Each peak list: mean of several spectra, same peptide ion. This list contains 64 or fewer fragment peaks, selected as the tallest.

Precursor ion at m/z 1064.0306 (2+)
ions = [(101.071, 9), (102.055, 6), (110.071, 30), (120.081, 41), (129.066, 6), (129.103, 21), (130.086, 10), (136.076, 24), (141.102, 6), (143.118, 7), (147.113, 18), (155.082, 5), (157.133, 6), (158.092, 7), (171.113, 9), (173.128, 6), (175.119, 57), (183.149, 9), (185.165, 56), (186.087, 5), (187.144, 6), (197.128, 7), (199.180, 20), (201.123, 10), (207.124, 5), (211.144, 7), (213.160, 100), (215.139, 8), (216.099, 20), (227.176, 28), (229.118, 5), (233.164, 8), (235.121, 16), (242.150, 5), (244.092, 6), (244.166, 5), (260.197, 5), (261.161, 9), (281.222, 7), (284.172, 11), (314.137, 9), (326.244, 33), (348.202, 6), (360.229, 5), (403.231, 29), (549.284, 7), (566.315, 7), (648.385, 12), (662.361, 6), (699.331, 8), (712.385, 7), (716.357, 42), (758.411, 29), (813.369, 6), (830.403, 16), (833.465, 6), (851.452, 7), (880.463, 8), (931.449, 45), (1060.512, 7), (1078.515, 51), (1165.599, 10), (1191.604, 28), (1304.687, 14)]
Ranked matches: {"YAGERVM(+15.99)LLFTNPTDVER": "90%"}
Intensity explained: 38%
Backbone bonds with an ion: 8 of 17
Protein match: PTS system mannose-specific EIIAB component (manX, P69797)
Organism: Escherichia coli
Order taken from the database: Y1-M7, P13-D15, V16-E17
Fragment ions: y(1) (175.12), y(9) (1078.52), y(8) (931.45), y(6) (716.36), imm. F (120.08), y(3) (403.23), y(10) (1191.60), imm. Y (136.08), y(7) (830.40), y(11) (1304.69), internal-PTD (314.14), y(6)-NH3 (699.33), y(1)-NH3 (158.09), y(9)-H2O (1060.51), imm. E (102.06), y(7)-NH3 (813.37)

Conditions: The sample was prepared from Escherichia coli. Note that fragmentation was by HCD.